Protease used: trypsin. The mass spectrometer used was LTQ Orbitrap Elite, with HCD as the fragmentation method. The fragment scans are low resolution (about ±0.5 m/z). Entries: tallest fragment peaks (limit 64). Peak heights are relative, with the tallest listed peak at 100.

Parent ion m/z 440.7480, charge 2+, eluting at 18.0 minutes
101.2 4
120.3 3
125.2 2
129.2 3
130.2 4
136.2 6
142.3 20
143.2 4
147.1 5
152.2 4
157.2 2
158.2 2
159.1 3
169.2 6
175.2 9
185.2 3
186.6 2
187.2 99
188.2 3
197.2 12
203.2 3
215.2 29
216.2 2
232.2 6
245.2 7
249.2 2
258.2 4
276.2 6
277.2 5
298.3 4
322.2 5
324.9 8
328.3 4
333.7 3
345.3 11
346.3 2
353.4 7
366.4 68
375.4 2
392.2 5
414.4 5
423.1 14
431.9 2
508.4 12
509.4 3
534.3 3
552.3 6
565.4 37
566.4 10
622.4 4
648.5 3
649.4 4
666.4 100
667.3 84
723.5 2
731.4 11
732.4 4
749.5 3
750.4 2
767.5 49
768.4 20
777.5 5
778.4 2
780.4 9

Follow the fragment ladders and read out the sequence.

A neutral mass of 879.481 Da follows from the precursor at m/z 440.7480 with charge 2+.

y series, C-terminal end first, starting from the mass of water plus a proton (19.018):
y1 175.2: +156.2 = R
y2 232.2: +57.0 = G
y3 345.3: +113.1 = L/I
y4 508.4: +163.1 = Y
y5 565.4: +57.0 = G
y6 666.4: +101.0 = T
y7 767.5: +101.1 = T
Last y ion to MH+: 113.0 = L/I

It matches ITTGYLGR, which is 879.481 Da by calculation. Telling L from I takes more than these masses.

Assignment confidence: almost certain, 99%
Assigned peaks: 666.4 y6, 187.2 a2, 767.5 y7, 565.4 y5, 215.2 b2, 768.4 y7 isotope, 508.4 y4, 197.2 b2-H2O, 345.3 y3, 566.4 y5 isotope, 175.2 y1, 324.9 y6-H2O^2+, 232.2 y2, 136.2 imm Y, 298.3 b3-H2O, 328.3 y3-NH3, 509.4 y4 isotope, 648.5 y6-H2O, 749.5 y7-H2O, 157.2 y1-H2O